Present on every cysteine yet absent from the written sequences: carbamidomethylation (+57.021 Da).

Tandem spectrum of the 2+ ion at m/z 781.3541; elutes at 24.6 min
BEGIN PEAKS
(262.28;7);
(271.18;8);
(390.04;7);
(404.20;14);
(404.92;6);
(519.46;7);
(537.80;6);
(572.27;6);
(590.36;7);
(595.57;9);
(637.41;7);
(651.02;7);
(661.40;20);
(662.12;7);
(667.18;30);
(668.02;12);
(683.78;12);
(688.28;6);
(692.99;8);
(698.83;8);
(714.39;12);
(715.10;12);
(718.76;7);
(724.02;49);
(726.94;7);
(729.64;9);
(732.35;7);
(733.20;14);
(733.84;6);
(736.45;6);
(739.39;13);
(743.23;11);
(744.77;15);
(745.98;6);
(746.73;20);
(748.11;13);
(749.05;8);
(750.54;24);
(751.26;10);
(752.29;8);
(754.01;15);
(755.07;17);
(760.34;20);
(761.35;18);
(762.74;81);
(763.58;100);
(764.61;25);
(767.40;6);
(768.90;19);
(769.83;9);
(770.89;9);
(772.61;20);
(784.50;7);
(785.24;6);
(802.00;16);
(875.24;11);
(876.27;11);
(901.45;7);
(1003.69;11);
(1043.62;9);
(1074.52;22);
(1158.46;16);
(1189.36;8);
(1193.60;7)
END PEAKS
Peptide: DAADDAKDVAADAADK
Confidence in the match: 0.99
Modifications: none
Formula: C62H100N18O29
Calculated mass: 1560.6904 Da
Error: +2.1 ppm
Explained intensity: 24%
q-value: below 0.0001
From protein: YtxH domain-containing protein (B2M23_11735, A0AAC9W2Y6)
Order not shown by the fragments: A3-D5, A6-K7, A11-D12, D15-K16
Ion assignments: y2 (262.28); y4 (404.20); y11^2 (537.80); y6-H2O (572.27); y6 (590.36); y7 (661.40); y14^2 (688.28); y15^2 (724.02); y8 (760.34); parent-H2O^2 (772.61); b8-NH3 (785.24); y9 (875.24); b9 (901.45); y11 (1074.52); b12 (1158.46)

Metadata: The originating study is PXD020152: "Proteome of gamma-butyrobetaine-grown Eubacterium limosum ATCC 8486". Organism(s): Eubacterium limosum. Sample details: strain: ATCC 8486; genome: CP019962.1; material: cells; treatment: gamma-butyrobetaine as growth substrate; dose: 50 mM; medium: defined anaerobic low salt medium. Digestion of the proteins employed trypsin. Instrument used: Orbitrap Fusion. Fragment tolerance: 0.5 m/z.